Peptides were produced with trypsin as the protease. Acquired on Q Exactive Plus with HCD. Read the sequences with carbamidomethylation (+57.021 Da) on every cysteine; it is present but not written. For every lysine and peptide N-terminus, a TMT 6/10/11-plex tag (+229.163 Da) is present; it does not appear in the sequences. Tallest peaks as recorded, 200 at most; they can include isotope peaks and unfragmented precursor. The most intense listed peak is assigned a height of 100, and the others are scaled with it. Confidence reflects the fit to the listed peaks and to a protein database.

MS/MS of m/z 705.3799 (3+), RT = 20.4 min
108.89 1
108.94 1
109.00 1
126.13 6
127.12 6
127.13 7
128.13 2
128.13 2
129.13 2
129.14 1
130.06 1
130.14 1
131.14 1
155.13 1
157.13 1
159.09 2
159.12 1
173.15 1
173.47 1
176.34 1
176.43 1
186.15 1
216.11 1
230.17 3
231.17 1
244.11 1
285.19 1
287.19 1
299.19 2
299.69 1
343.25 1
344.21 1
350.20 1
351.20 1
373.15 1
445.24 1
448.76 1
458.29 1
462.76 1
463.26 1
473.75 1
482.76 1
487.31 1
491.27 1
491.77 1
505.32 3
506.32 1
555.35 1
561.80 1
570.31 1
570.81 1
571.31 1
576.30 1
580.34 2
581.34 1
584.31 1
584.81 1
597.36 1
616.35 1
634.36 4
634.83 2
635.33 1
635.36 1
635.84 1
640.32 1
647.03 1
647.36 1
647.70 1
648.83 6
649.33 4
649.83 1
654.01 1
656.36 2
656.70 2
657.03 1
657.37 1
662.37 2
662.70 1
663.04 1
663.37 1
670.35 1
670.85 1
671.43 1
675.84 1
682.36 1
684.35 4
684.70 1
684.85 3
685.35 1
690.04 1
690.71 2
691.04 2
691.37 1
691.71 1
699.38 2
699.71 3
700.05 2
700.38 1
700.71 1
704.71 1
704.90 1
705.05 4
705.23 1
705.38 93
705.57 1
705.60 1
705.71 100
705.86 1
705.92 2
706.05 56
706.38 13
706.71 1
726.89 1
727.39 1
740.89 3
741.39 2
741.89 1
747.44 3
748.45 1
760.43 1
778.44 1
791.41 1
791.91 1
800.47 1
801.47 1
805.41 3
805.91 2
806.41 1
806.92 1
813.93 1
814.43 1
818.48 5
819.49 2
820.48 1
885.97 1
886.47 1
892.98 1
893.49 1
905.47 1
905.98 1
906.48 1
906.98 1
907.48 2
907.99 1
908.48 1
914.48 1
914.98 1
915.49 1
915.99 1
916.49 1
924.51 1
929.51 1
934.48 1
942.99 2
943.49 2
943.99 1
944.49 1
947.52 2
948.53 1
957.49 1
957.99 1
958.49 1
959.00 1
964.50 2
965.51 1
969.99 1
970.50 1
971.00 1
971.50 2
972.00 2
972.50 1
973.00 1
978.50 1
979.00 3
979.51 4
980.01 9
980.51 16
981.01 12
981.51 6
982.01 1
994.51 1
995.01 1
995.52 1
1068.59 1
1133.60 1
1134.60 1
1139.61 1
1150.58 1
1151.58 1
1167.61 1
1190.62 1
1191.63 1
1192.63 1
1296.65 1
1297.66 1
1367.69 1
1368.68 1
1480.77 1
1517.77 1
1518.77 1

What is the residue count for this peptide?
It has 15 residues.

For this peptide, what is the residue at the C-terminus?
Residue: glutamate (E).

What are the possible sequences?
#1 GGPRPTEGWEALEKE [confident, 99%]

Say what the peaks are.
| m/z | ion |
|---|---|
| 505.32 | y2 |
| 634.36 | y3 |
| 747.44 | y4 |
| 818.48 | y5 |
| 947.52 | y6 |
| 1133.60 | y7 |
| 1190.62 | y8 |
| 1517.77 | y11 |
| 885.97 | y13++ |
| 914.48 | y14++ |
| 287.19 | b1 |
| 344.21 | b2 |
| 597.36 | b4 |
| 299.19 | b4++ |
| 924.51 | b7 |
| 462.76 | b7++ |
| 491.27 | b8++ |
| 1167.61 | b9 |
| 584.31 | b9++ |
| 1296.65 | b10 |
| 648.83 | b10++ |
| 1367.69 | b11 |
| 684.35 | b11++ |
| 1480.77 | b12 |
| 740.89 | b12++ |
| 805.41 | b13++ |
| 487.31 | y2-H2O |
| 616.35 | y3-H2O |
| 800.47 | y5-H2O |
| 929.51 | y6-H2O |
| 905.47 | y14-H2O++ |
| 580.34 | b4-NH3 |
| 778.44 | b6-NH3 |
| 907.48 | b7-NH3 |
| 964.50 | b8-NH3 |
| 482.76 | b8-NH3++ |
| 1150.58 | b9-NH3 |
| 640.32 | b10-NH3++ |
| 675.84 | b11-NH3++ |
| 1139.61 | a9 |
| 699.38 | precursor-H2O+++ |
| 705.38 | precursor+++ |
| 216.11 | internal GW-CO |
| 244.11 | internal GW |
| 373.15 | internal EGW |
| 671.43 | internal ALEK |
| 159.09 | W immonium |
| 230.17 | whole tag |
| 126.13 | reporter |
| 127.12 | reporter |
| 127.13 | reporter |
| 128.13 | reporter |
| 128.13 | reporter |
| 129.13 | reporter |
| 129.14 | reporter |
| 130.14 | reporter |
| 131.14 | reporter |
| 231.17 | whole tag 13C |
| 299.69 | b4++ 13C |
| 463.26 | b7++ 13C |
| 491.77 | b8++ 13C |
| 506.32 | y2 13C |
| 581.34 | b4-NH3 13C |
| 584.81 | b9++ 13C |
| 635.36 | y3 13C |
| 649.33 | b10++ 13C |
| 649.83 | b10++ 13C2 |
| 684.85 | b11++ 13C |
| 685.35 | b11++ 13C2 |
| 699.71 | precursor-H2O+++ 13C |
| 700.05 | precursor-H2O+++ 13C2 |
| 700.38 | precursor-H2O+++ 13C3 |
| 705.71 | precursor+++ 13C |
| 706.05 | precursor+++ 13C2 |
| 706.38 | precursor+++ 13C3 |
| 741.39 | b12++ 13C |
| 741.89 | b12++ 13C2 |
| 748.45 | y4 13C |
| 801.47 | y5-H2O 13C |
| 805.91 | b13++ 13C |
| 806.41 | b13++ 13C2 |
| 806.92 | b13++ 13C3 |
| 819.49 | y5 13C |
| 820.48 | y5 13C2 |
| 886.47 | y13++ 13C |
| 905.98 | y14-H2O++ 13C |
| 906.48 | y14-H2O++ 13C2 |
| 906.98 | y14-H2O++ 13C3 |
| 908.48 | b7-NH3 13C |
| 914.98 | y14++ 13C |
| 915.49 | y14++ 13C2 |
| 915.99 | y14++ 13C3 |
| 948.53 | y6 13C |
| 965.51 | b8-NH3 13C |
| 1134.60 | y7 13C |
| 1151.58 | b9-NH3 13C |
| 1191.63 | y8 13C |
| 1192.63 | y8 13C2 |
| 1297.66 | b10 13C |
| 1518.77 | y11 13C |

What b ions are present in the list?
b1, b2, b4, b7, b8, b9, b10, b11, b12 and b13.